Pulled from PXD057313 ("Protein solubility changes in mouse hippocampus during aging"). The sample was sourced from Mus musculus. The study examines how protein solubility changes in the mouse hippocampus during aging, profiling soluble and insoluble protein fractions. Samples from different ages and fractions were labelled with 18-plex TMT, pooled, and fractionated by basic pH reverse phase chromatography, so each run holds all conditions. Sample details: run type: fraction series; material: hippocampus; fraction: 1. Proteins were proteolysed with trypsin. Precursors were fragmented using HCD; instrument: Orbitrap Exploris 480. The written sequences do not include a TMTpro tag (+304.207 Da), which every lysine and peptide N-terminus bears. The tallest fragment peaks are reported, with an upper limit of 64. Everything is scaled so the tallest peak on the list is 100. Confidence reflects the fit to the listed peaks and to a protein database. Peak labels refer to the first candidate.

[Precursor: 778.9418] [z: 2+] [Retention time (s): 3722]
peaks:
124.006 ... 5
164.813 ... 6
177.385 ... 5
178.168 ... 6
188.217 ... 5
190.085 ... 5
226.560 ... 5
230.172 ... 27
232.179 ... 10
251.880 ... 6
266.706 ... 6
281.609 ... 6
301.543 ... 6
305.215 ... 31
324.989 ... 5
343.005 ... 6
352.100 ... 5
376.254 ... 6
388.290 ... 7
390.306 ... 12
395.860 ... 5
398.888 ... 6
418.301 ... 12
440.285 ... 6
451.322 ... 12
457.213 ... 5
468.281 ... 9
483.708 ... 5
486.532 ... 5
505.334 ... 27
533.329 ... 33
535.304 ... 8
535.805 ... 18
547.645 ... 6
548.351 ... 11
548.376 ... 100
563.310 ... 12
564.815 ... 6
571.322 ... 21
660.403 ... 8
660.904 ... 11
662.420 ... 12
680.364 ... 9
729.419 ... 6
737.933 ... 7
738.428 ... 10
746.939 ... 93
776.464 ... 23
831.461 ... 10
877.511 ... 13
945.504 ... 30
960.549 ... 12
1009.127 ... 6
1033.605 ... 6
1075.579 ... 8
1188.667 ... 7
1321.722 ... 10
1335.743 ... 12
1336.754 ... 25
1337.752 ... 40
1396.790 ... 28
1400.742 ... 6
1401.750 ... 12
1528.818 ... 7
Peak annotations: 451.322 [y1] | 548.376 [y2] | 662.420 [y3] | 776.464 [y4] | 877.511 [y5] | 418.301 [b1] | 533.329 [b2] | 680.364 [b3] | 960.549 [y6-CH4SO] | 1075.579 [y7-CH4SO] | 831.461 [b5-CH4SO] | 945.504 [b6-CH4SO] | 390.306 [a1] | 505.334 [a2] | 746.939 [p-CH4SO 2+] | 305.215 [whole tag]
First choice: LDM[Oxidation]TNNPK (prob. 99%)
Formula: C54[13C]14H115N13[15N]4O21S
Error: +10.6 ppm
Bond coverage: 7 of 7
Protein: Reticulon-3 (Rtn3, Q9ES97)
Protein positions: 550-557
Observed mass: 1555.869 Da
Order taken from the database: none